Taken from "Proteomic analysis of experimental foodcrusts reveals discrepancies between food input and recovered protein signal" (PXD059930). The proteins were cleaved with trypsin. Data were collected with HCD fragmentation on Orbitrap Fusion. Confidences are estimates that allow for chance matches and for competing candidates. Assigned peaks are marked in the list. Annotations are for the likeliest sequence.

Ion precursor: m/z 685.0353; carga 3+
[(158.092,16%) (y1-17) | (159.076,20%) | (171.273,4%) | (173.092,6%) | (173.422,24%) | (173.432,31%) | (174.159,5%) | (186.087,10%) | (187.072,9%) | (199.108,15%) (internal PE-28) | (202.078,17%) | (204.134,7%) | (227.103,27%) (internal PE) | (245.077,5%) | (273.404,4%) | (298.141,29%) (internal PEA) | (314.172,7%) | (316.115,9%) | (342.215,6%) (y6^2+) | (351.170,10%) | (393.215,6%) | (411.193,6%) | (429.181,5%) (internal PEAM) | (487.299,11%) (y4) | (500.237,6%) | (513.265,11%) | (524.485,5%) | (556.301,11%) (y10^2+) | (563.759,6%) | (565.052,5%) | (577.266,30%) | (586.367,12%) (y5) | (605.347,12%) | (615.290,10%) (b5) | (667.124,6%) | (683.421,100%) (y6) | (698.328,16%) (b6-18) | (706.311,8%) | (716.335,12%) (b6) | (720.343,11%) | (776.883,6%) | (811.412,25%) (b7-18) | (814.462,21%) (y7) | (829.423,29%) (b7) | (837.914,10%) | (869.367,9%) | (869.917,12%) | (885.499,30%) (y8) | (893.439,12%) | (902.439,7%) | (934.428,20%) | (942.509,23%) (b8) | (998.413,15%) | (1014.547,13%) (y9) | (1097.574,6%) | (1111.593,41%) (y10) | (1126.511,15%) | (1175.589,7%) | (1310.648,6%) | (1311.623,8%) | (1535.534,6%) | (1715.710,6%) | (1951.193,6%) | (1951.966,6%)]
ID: SLHNYTLLPEAMPVQLAR [0.99]
Calculated monoisotopic mass: 2052.0826 Da
Precursor mass error: +0.7 ppm
Share of listed intensity explained: 51%
Backbone bonds with an ion: 10 of 17
Species: Salmo salar
Order not fixed by the main ion series: S1-Y5, Q15-R18
Probably co-isolated: NAEDAIEALKEYEPEM[+15.9949]GK, 3+, precursor 684.99. Ions: 186.087 b2, 204.134 y2, 351.170 y3, 577.266 y5, 706.311 y6, 869.367 y7, 998.413 y8, 1126.511 y9